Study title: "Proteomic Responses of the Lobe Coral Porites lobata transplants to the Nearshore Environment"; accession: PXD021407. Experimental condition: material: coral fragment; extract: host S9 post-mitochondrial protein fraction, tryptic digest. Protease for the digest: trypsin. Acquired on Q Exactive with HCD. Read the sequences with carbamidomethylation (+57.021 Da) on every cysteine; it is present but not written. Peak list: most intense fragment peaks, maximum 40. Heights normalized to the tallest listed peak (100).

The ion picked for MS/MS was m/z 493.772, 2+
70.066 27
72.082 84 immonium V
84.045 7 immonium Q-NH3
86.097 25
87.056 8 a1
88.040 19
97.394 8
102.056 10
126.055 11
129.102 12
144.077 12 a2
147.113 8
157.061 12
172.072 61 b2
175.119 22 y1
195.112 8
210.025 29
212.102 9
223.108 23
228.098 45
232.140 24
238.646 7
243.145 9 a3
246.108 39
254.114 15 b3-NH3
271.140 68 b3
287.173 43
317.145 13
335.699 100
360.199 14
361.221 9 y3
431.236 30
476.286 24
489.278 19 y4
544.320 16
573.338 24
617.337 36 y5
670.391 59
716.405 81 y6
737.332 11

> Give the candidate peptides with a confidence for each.
1. NGVVQQSVR (99%)

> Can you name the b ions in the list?
b2 and b3.

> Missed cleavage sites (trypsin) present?
No missed cleavages.

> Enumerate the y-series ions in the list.
y1, y3, y4, y5 and y6.

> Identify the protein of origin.
Ig-like domain-containing protein (PLOB_00049156, A0ABN8Q069), residues 176 to 184.